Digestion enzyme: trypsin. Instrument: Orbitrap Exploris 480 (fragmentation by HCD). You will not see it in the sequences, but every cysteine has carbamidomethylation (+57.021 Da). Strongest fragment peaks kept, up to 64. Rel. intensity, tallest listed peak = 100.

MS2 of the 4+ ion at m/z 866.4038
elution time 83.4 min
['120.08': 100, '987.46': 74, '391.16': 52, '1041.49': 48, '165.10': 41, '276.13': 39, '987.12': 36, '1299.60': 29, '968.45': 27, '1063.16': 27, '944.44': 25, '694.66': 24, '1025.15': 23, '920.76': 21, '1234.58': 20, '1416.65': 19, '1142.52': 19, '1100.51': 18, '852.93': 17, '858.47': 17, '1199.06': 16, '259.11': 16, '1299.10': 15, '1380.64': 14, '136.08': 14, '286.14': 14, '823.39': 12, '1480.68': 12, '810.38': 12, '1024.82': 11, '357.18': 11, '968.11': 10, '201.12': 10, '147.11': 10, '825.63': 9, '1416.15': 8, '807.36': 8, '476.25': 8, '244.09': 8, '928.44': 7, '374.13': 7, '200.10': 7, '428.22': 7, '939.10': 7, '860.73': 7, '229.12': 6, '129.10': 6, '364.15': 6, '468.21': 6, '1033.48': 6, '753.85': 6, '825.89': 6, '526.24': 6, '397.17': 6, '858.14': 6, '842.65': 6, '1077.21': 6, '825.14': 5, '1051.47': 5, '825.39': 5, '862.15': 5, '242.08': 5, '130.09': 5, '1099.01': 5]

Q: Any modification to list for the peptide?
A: Nope.

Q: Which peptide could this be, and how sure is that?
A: FQDLGAAYEALSDPEKRELYDRCGEECLK
Confidence: firm
Also possible: none close

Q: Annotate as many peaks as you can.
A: 120.08 -> imm. F | 987.46 -> y(25)^3 iso1 | 391.16 -> b(3) | 1041.49 -> y(16)^2 | 276.13 -> b(2) | 987.12 -> y(25)^3 | 1299.60 -> y(21)^2 iso1 | 968.45 -> y(24)^3 iso1 | 1063.16 -> y(27)^3 | 944.44 -> y(23)^3 | 694.66 -> y(16)^3 | 1025.15 -> y(26)^3 iso1 | 920.76 -> y(22)^3 | 1234.58 -> y(20)^2 | 1416.65 -> y(23)^2 iso1 | 1142.52 -> y(18)^2 | 1199.06 -> y(19)^2 | 259.11 -> b(2)-NH3 | 1299.10 -> y(21)^2 | 1380.64 -> y(22)^2 | 136.08 -> imm. Y | 286.14 -> int. DLG | 823.39 -> y(20)^3 | 1024.82 -> y(26)^3 | 357.18 -> int. QDL | 968.11 -> y(24)^3 | 201.12 -> int. LS | 147.11 -> y(1) | 1416.15 -> y(23)^2 | 244.09 -> int. QD | 928.44 -> y(14)^2 | 374.13 -> b(3)-NH3 | 200.10 -> int. GAA | 229.12 -> int. DL | 129.10 -> y(1)-H2O | 364.15 -> int. AYE | 526.24 -> y(8)^2 | 1051.47 -> y(8) | 862.15 -> parent-NH3^4 | 130.09 -> y(1)-NH3 | 1099.01 -> y(17)^2

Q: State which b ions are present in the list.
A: b2 and b3.

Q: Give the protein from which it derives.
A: DnaJ homolog shv (LOC113493285, A0A7E5VFE9), residues 67 to 95.

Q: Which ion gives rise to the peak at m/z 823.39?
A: The peak at m/z 823.39 is y(20)^3: the last 20 residues (ALSDPEKRELYDRCGEECLK), charge 3+.